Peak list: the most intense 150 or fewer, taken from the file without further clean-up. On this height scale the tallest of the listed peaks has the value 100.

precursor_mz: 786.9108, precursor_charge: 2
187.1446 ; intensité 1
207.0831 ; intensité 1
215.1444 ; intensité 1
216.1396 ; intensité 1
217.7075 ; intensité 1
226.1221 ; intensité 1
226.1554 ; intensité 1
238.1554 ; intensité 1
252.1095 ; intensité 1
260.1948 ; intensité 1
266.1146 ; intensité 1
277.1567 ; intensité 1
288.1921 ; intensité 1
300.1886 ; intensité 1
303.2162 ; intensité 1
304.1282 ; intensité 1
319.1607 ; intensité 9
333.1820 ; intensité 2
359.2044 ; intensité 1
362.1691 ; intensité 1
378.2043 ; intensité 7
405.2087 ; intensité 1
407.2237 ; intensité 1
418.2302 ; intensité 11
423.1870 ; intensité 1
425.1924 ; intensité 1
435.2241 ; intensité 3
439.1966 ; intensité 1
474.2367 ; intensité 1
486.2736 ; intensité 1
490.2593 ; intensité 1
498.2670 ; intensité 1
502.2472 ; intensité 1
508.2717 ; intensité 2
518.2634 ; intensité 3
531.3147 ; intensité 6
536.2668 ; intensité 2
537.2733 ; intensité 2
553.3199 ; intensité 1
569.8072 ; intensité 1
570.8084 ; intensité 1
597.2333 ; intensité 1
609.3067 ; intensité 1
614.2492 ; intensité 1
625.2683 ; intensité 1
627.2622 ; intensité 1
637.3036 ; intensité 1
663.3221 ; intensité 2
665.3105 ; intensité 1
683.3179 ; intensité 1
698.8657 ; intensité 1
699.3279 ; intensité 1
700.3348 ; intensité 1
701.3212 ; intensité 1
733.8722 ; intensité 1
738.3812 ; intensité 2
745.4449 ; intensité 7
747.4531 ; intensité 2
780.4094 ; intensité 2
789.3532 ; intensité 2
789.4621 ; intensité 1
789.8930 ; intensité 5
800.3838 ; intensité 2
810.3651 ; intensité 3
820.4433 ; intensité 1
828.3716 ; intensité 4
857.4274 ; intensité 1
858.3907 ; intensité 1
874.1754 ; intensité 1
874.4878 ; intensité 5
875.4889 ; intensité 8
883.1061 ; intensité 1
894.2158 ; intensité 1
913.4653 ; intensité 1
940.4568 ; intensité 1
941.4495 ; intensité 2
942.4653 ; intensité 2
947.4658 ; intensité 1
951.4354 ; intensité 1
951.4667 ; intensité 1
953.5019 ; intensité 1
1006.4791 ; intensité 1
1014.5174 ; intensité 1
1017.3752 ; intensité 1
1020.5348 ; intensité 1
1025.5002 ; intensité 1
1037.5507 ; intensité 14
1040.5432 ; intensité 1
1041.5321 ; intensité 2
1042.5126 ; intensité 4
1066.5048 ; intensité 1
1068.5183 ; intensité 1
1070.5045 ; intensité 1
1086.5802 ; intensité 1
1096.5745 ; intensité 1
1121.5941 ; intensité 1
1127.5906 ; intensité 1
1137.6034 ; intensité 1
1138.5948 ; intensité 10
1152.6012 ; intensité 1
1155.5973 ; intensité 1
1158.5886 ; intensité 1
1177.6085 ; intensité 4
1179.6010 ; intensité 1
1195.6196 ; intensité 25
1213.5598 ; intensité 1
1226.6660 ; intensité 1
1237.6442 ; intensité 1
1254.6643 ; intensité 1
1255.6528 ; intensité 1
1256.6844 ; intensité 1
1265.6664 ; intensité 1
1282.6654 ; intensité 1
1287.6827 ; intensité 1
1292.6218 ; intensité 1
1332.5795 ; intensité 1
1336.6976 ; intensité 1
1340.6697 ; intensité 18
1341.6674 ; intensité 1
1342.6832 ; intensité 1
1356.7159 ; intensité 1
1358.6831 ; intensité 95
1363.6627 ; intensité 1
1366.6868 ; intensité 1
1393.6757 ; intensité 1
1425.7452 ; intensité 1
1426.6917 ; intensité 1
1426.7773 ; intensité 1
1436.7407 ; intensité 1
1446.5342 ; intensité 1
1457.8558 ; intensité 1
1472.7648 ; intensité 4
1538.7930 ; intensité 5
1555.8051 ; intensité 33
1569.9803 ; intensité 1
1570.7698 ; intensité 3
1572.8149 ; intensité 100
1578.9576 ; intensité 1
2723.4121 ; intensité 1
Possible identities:
- TLYGTYEK[hydroxyisobutyryl]IVGDK, strong, 90%
Elemental formula: C72H113N15O24
Precursor error: -0.8 ppm
Matched intensity: 71%
What each peak is: 187.1446 a2 | 277.1567 internal LY | 319.1607 y3 | 378.2043 b3 | 418.2302 y4 | 435.2241 b4 | 518.2634 b5-H2O | 531.3147 y5 | 536.2668 b5 | 569.8072 y9(2+) | 699.3279 b6 | 745.4449 y6 | 800.3838 a7 | 810.3651 b7-H2O | 828.3716 b7 | 874.4878 y7 | 1014.5174 a8 | 1020.5348 y8-NH3 | 1037.5507 y8 | 1042.5126 b8 | 1127.5906 a9 | 1138.5948 y9 | 1155.5973 b9 | 1177.6085 y10-H2O | 1195.6196 y10 | 1226.6660 a10 | 1237.6442 b10-NH3 | 1254.6643 b10 | 1340.6697 y11-H2O | 1341.6674 y11-H2O isotope | 1358.6831 y11 | 1426.6917 b12 | 1572.8149 prec

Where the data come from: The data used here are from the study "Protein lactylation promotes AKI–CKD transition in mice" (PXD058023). The sample under study is from Mus musculus. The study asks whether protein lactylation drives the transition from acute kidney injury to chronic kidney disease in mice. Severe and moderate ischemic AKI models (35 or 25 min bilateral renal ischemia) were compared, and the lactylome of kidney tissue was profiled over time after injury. Experimental condition: material: kidney. Digested with trypsin. The peptides were measured on timsTOF Pro. Processing: isotope clusters collapsed and converted to charge 1; other peaks left as measured.